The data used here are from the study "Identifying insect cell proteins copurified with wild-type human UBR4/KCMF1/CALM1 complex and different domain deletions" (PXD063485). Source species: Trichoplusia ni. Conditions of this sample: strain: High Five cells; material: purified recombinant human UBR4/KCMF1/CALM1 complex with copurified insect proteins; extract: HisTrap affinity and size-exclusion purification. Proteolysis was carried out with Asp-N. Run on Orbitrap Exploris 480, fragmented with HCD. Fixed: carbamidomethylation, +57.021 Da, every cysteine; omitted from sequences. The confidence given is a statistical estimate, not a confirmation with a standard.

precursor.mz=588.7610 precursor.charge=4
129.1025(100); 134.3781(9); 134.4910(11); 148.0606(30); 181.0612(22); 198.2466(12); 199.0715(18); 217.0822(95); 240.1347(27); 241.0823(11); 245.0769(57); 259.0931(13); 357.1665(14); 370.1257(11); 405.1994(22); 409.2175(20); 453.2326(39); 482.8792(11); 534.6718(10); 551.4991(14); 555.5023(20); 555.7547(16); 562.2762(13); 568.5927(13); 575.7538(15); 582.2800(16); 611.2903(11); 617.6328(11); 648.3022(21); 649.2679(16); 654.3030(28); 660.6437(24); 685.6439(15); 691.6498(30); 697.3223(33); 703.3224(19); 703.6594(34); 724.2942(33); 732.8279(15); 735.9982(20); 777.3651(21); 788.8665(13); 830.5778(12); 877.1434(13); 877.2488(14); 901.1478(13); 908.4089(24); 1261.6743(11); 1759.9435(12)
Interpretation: DEEEEKKEGEEDKKEDEKE
Chance of being right: 0.90
Chemical formula: C94H150N24O46
Share of listed intensity explained: 36%
Protein: Heat shock protein 83 (LOC113496266, A0A7E5VSK5)
Position in protein: 228-246
Taxon: Trichoplusia ni
Neutral mass: 2351.015 Da
Residues whose order the peaks leave open: D1-E2, E3-K7, E8-D12, E15-D16, E17-K18
Fragment matches: {"y1": 148.0606, "a2": 217.0822, "b2": 245.0769, "y3": 405.1994, "y7(2+)": 453.2326, "b14(3+)": 568.5927, "y5": 649.2679, "y17(3+)": 703.3224, "y17(3+) M+1": 703.6594, "b12(2+)": 724.2942, "y12(2+)": 732.8279, "y6": 777.3651}